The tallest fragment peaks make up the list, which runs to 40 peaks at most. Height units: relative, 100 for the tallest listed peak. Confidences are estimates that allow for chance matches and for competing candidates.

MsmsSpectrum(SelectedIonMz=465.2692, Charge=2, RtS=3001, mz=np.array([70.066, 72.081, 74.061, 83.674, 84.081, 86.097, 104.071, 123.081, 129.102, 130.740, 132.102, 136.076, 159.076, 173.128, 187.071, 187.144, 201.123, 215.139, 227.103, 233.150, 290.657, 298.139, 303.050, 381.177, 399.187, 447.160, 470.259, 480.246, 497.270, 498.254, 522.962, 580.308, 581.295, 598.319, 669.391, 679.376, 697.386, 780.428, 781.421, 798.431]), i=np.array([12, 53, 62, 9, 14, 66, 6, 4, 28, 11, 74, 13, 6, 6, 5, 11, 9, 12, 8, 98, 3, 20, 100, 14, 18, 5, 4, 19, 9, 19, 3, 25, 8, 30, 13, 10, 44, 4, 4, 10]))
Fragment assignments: {"y1": 132.102, "y2": 233.150, "b5": 497.270, "b6": 598.319, "b7": 697.386, "b8": 798.431, "y2-H2O": 215.139, "b5-NH3": 480.246, "b6-H2O": 580.308, "b6-NH3": 581.295, "b6-H2O^2": 290.657, "b7-H2O": 679.376, "b8-H2O": 780.428, "a7": 669.391, "internal-TV-CO": 173.128, "internal-TV": 201.123, "internal-PE": 227.103, "internal-APE": 298.139, "internal-PEAT": 399.187, "internal-PEATV": 498.254, "immonium P": 70.066, "immonium V": 72.081, "immonium T": 74.061, "immonium K-NH3": 84.081, "immonium L/I": 86.097}
Candidate: KAPEATVTL
Probability correct: 0.99
Mods: none; Elemental formula: C41H72N10O14; Error: +1.0 ppm; Share of listed intensity explained: 74%; Bonds covered: 4 of 8; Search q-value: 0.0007; Protein: Arrestin domain-containing protein 1 (ARRDC1, Q8N5I2); Position in protein: 269-277

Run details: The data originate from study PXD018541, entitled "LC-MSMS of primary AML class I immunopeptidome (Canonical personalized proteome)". Derived from Homo sapiens. Which protease was used? None; the peptides were measured undigested. Acquisition was done on Q Exactive HF.